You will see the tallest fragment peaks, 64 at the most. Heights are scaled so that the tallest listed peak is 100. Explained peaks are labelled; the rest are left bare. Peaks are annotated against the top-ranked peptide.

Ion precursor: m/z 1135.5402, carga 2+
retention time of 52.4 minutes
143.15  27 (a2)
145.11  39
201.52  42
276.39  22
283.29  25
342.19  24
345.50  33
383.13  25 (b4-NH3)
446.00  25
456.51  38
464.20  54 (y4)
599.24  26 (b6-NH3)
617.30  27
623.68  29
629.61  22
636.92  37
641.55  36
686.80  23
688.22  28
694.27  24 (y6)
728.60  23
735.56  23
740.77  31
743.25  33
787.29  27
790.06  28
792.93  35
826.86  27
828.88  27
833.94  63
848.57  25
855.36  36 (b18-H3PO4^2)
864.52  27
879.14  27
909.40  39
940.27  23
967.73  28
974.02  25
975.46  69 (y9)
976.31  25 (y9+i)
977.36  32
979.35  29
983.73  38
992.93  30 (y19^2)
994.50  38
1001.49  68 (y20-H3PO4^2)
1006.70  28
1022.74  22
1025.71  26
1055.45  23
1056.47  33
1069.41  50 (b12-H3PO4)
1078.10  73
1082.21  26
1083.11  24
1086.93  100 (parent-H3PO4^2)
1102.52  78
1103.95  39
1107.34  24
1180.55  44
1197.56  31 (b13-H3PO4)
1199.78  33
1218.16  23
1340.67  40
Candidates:
1) AVDNDTAGS(+79.97)AGKKPLATESTEK, 65%
2) AVDNDT(+79.97)AGSAGKKPLATESTEK, 20%
3) none of these, 15%

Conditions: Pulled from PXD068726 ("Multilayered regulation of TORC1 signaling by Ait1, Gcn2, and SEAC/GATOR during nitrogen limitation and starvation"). Species: Saccharomyces cerevisiae. The protease used was trypsin. Mass spectrometer: Orbitrap Fusion Lumos. Fragment masses are of low resolution, good to about 0.5 m/z.